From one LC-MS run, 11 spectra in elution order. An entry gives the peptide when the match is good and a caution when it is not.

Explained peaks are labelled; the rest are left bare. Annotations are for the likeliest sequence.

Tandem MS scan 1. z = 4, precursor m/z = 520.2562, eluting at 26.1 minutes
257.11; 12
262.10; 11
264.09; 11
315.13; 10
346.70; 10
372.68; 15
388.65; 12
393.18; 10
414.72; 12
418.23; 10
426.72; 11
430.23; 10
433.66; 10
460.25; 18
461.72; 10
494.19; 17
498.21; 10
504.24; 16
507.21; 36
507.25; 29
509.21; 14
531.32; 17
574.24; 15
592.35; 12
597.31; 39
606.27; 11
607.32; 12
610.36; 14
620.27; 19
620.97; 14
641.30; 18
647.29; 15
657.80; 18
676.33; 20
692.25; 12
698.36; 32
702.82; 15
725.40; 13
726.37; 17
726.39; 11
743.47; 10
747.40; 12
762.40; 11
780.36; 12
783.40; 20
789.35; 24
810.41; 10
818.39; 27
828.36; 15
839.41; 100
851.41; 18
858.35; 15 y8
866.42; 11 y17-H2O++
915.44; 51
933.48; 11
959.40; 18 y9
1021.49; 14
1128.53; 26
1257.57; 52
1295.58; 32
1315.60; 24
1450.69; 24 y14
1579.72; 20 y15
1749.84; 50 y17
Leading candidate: LSQAVEGAHLLTGGQDC(+57.02)HGK (high)
Elemental formula: C86H140N28O30S; Share of listed intensity explained: 11%; Cleavages seen: 5 of 19; Measured neutral mass: 2076.996 Da

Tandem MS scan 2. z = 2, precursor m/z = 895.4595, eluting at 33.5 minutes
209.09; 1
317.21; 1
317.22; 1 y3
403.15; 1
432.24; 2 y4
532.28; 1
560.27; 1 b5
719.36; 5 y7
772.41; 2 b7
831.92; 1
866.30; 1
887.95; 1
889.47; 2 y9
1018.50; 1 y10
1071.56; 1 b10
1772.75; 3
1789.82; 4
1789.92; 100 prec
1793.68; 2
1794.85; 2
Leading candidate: KNETSIVEAVSAEDIGK (high)
Elemental formula: C75H128N20O30; Share of listed intensity explained: 86%; Cleavages seen: 6 of 16; Measured neutral mass: 1788.904 Da

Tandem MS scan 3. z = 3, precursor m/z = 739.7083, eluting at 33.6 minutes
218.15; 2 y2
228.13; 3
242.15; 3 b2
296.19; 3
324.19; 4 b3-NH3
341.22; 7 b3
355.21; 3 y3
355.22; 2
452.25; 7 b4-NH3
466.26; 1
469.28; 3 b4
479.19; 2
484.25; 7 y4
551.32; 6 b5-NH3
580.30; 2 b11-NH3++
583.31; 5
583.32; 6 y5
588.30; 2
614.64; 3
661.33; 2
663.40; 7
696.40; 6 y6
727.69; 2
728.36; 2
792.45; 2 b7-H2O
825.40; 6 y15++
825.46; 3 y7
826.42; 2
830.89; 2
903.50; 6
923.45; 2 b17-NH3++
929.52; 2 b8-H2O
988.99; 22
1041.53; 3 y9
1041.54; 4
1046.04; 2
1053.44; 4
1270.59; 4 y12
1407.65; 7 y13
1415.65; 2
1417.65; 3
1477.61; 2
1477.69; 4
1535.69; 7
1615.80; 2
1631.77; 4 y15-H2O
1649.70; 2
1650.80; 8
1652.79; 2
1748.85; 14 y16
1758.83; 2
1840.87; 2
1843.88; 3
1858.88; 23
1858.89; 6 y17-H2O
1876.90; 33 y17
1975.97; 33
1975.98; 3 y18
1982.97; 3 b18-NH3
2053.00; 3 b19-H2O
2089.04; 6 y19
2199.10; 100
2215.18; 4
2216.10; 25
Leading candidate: QLVQVLEHGGDSEELVEHAK (very high)
Elemental formula: C95H153N27O34; Share of listed intensity explained: 35%; Cleavages seen: 14 of 19; Measured neutral mass: 2216.103 Da

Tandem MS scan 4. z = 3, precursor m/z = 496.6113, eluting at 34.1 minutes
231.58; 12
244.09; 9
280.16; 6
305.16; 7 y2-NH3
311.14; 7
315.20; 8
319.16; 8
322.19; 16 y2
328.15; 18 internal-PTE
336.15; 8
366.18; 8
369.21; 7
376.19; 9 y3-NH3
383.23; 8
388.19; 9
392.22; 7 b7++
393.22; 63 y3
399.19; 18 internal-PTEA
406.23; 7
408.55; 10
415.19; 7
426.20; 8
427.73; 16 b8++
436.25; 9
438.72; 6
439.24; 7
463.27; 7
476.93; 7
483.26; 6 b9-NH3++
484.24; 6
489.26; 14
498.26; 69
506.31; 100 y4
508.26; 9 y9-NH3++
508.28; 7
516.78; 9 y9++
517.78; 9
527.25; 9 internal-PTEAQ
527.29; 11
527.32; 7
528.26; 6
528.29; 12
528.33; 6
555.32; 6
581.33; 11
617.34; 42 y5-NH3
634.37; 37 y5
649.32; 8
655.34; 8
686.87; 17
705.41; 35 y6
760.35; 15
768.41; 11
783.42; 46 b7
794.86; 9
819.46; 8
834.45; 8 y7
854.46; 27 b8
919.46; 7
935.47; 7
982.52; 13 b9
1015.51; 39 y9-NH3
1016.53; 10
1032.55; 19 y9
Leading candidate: VDLKPTEAQLAFR (very high)
Elemental formula: C67H110N18O20; Share of listed intensity explained: 57%; Cleavages seen: 7 of 12; Measured neutral mass: 1486.812 Da

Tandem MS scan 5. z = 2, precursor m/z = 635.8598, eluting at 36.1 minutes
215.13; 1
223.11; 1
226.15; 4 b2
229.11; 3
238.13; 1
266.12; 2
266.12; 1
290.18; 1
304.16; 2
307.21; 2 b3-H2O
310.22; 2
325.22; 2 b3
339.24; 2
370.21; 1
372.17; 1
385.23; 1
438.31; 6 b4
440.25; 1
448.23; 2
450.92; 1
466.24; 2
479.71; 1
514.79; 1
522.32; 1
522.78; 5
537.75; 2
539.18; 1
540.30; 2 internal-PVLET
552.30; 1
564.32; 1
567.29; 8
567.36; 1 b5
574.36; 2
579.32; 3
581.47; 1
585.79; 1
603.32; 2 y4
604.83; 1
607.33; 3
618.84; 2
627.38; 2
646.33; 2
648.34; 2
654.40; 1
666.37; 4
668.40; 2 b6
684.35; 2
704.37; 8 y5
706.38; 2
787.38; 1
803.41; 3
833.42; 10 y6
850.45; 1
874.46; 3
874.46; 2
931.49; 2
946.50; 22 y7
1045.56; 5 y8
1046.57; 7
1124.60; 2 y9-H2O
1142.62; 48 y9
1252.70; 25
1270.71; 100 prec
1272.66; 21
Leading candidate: KPVLETWLER (very high)
Elemental formula: C59H95N15O16; Share of listed intensity explained: 61%; Cleavages seen: 6 of 9; Measured neutral mass: 1269.705 Da

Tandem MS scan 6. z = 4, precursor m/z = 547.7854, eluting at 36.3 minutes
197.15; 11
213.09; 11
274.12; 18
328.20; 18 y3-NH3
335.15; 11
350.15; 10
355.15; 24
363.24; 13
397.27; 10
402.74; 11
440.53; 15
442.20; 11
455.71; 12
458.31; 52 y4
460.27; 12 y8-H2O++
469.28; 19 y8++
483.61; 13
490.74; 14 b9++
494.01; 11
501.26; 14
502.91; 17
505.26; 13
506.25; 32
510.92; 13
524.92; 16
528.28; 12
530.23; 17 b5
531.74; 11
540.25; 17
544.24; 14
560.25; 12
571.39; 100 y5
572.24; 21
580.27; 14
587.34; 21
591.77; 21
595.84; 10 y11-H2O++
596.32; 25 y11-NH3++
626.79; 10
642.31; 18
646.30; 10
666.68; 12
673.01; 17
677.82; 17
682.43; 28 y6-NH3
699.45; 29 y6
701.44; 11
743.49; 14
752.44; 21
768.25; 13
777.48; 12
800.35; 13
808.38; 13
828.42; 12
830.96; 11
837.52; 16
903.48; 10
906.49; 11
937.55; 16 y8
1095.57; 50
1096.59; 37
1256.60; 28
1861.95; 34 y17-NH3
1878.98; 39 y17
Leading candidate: ATHGYVDHVEAATHQLLIGR (high)
Elemental formula: C96H150N30O29; Share of listed intensity explained: 35%; Cleavages seen: 7 of 19; Measured neutral mass: 2187.112 Da

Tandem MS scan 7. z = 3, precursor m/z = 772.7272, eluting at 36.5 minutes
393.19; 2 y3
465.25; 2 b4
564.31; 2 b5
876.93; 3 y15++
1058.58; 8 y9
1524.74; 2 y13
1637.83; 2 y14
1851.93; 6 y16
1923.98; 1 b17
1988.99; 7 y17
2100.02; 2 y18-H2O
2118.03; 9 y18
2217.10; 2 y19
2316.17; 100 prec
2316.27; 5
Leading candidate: VVEHVDITSYDARPIIDSMR (high)
Elemental formula: C100H162N28O33S; Share of listed intensity explained: 97%; Cleavages seen: 9 of 19; Measured neutral mass: 2315.160 Da

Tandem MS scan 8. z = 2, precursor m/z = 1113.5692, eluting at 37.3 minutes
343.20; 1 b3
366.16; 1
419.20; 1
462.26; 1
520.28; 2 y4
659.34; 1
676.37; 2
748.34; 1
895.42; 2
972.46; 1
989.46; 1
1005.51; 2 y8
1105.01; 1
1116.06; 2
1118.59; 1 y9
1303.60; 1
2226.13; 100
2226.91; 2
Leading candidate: IQTYTADTITLDVDRPEFK (high)
Elemental formula: C99H156N24O34; Share of listed intensity explained: 5%; Cleavages seen: 4 of 18; Measured neutral mass: 2225.124 Da

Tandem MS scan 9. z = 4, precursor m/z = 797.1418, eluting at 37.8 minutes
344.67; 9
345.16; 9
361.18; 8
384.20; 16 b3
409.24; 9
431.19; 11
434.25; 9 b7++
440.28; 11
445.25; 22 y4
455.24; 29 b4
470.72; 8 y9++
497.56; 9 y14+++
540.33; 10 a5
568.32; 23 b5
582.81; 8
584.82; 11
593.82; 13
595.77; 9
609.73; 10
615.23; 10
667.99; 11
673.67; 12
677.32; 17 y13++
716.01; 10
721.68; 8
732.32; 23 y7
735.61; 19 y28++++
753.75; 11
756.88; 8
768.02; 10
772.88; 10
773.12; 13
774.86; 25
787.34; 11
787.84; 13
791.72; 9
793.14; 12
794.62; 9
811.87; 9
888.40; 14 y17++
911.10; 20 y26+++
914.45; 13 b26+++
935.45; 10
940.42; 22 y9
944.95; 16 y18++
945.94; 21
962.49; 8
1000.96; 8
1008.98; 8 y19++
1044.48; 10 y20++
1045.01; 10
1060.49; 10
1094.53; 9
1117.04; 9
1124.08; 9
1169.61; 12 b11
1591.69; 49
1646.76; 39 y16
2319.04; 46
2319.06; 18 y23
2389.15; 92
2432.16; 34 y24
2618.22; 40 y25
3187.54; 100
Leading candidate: VFHAIWLSSGAQLEVGHDQGLHAGDDAAQR (very high)
Elemental formula: C139H209N43O44; Share of listed intensity explained: 39%; Cleavages seen: 16 of 29; Measured neutral mass: 3184.538 Da

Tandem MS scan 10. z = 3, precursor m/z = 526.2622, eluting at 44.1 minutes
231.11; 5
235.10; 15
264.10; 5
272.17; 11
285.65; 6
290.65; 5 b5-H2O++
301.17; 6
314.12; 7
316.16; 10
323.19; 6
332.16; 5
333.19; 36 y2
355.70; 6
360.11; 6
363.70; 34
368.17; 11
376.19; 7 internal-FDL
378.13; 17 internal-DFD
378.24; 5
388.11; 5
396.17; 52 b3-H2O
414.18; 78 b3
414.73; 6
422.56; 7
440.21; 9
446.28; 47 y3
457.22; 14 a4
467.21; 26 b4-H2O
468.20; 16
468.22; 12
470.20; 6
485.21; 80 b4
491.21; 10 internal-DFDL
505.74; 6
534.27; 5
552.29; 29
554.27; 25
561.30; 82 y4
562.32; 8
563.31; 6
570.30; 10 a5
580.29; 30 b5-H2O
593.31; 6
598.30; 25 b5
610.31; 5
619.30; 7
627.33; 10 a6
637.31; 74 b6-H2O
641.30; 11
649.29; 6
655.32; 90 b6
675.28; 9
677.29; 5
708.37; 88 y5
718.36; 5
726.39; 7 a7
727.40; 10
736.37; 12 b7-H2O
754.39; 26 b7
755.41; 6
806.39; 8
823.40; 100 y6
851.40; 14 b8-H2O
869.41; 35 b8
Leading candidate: EFHALGVDFDLWK (very high)
Elemental formula: C76H105N17O20; Share of listed intensity explained: 73%; Cleavages seen: 9 of 12; Measured neutral mass: 1575.765 Da

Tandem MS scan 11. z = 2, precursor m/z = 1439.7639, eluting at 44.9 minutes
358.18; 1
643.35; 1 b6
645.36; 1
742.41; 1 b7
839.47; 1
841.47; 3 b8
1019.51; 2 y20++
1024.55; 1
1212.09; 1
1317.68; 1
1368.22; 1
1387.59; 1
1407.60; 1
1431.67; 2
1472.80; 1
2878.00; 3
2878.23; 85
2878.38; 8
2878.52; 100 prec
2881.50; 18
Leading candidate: VPPYSVVVPGNLPDPNGGPGLYC(+57.02)AVIVK (low)
Measured neutral mass: 2877.513 Da

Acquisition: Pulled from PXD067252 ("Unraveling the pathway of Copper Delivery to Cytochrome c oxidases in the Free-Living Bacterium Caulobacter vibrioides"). The sample was obtained from Caulobacter vibrioides NA1000. Recorded for this sample: strain: NA1000; material: whole cells. The sample was digested using trypsin. The experiment used timsTOF Pro as its mass spectrometer.